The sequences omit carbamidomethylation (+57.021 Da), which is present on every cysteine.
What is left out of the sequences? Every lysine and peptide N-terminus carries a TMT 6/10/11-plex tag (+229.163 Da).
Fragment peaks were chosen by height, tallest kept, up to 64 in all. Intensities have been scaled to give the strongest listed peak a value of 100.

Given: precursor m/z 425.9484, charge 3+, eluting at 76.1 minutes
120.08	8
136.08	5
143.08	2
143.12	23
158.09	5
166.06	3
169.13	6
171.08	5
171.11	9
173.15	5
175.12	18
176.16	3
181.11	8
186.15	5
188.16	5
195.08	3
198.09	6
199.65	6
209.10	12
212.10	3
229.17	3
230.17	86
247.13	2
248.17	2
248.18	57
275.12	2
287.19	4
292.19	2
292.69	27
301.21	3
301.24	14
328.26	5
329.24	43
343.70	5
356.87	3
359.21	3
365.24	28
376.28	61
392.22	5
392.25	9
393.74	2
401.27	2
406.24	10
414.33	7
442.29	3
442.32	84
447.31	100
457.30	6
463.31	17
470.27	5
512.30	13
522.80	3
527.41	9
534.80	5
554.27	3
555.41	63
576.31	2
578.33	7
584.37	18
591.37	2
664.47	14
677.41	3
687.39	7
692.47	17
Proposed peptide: VLLHHAK (prob. 95%)
Modified residues: only the fixed ones | Monoisotopic mass: 1274.8229 Da | Explained intensity: 63% | Bonds covered: 6 of 6 | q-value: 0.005 | Source protein: Patatin-like phospholipase domain-containing protein 6 (PNPLA6, Q8IY17) | Protein positions: 528-534 | Protein's organism: Homo sapiens | Neutral mass: 1274.823 Da
Annotated peaks: 376.28 y1, 447.31 y2, 584.37 y3, 292.69 y3++, 329.24 b1, 442.32 b2, 555.41 b3, 692.47 b4, 301.24 a1, 414.33 a2, 527.41 a3, 664.47 a4, 181.11 internal HA-CO, 209.10 internal HA, 247.13 internal HH-CO, 275.12 internal HH, 230.17 tag ion

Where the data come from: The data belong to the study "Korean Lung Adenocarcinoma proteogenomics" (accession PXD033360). The analysed material came from Homo sapiens. Sample conditions: material: lung tissue; clinical group: never-smoker lung adenocarcinoma without EGFR or ALK alteration; extract: tryptic peptides, high-pH reversed-phase fraction, global proteome; fraction: 3. Enzymatic digestion was performed using trypsin. The instrument in this experiment was Q Exactive; ions were fragmented by HCD.